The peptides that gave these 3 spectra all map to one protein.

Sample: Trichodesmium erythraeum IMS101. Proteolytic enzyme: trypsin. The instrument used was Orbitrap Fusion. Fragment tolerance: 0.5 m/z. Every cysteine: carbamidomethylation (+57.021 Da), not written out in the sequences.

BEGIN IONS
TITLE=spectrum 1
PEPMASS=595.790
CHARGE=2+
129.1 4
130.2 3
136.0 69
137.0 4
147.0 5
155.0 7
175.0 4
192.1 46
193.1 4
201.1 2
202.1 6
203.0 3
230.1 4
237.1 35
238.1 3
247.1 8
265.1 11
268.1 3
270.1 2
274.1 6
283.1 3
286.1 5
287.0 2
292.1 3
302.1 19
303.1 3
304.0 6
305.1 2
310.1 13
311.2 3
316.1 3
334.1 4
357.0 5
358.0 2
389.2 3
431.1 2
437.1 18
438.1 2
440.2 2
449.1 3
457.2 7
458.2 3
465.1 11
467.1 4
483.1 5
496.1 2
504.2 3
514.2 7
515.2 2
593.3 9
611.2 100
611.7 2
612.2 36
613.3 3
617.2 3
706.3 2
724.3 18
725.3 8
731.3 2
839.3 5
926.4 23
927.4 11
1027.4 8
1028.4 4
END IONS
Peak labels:
y1-H2O	129.1
y1	147.0
a2	237.1
b2-H2O	247.1
b2	265.1
y2-H2O	292.1
y2	310.1
b3-H2O	334.1
y3-NH3	440.2
b4-H2O	449.1
y3	457.2
b4	467.1
y4-H2O	496.1
y4	514.2
y4 isotope	515.2
y5-H2O	593.3
y5	611.2
y6	724.3
y6 isotope	725.3
y7	839.3
y8	926.4
y8 isotope	927.4
y9	1027.4
y9 isotope	1028.4
Proposed peptides:
* YTSDIPGFYK 99%

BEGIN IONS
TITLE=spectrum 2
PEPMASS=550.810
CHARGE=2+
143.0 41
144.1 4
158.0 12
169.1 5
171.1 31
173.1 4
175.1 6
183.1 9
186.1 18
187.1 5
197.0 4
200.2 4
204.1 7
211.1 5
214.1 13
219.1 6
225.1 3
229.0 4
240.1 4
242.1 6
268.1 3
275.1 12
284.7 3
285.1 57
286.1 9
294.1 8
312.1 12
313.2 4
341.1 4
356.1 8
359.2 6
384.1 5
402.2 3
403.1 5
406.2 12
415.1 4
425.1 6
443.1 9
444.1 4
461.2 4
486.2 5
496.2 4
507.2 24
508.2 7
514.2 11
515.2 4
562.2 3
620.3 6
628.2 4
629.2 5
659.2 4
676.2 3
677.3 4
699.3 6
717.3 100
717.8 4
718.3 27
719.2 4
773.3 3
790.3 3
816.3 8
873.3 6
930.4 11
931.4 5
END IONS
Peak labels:
a2	143.0
b2	171.1
y2-H2O	186.1
y2	204.1
b3-NH3	268.1
y3	275.1
b3	285.1
a4	356.1
b4	384.1
y4	406.2
y5	507.2
y5 isotope	508.2
y6	620.3
b7-H2O	677.3
y7-H2O	699.3
y7	717.3
y8	816.3
y9	930.4
y9 isotope	931.4
Proposed peptides:
* AVNVPITMAGK 99%

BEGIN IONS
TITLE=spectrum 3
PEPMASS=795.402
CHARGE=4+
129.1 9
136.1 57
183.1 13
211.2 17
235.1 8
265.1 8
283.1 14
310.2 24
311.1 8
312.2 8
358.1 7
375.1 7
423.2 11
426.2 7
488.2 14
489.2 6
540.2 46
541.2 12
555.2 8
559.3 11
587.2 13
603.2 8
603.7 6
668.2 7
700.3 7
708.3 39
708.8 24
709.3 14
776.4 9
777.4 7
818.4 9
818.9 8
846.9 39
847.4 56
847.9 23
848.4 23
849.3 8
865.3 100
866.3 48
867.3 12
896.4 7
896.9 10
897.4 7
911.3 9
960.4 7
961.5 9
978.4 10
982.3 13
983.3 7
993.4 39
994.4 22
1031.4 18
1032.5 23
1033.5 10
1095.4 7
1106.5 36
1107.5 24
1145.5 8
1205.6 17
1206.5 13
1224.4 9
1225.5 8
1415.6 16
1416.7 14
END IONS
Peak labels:
Y immonium	136.1
a2	283.1
b3	426.2
y5	540.2
y5 isotope	541.2
b4	555.2
y11 2+	603.2
b5	668.2
y13 2+	708.3
y15 2+	818.4
y16 2+	847.4
y8	865.3
y8 isotope	866.3
y17 2+	896.9
b7	911.3
y18 2+ or b17-H2O 2+	978.4
b8	982.3
b8 isotope	983.3
y9	993.4
y9 isotope	994.4
b9	1095.4
y10	1106.5
y10 isotope	1107.5
y11	1205.6
y11 isotope	1206.5
b10	1224.4
b10 isotope	1225.5
y13	1415.6
y13 isotope	1416.7
Proposed peptides:
* YFDELQDAIEYVGGYPIVIKPLDGNHGR 99%

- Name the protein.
  Cyanophycin synthetase (Tery_1965, Q113V7).

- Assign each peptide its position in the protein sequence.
  YTSDIPGFYK (36-45), YFDELQDAIEYVGGYPIVIKPLDGNHGR (242-269), AVNVPITMAGK (679-689).

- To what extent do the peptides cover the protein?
  49 of 902 residues, which is 5%.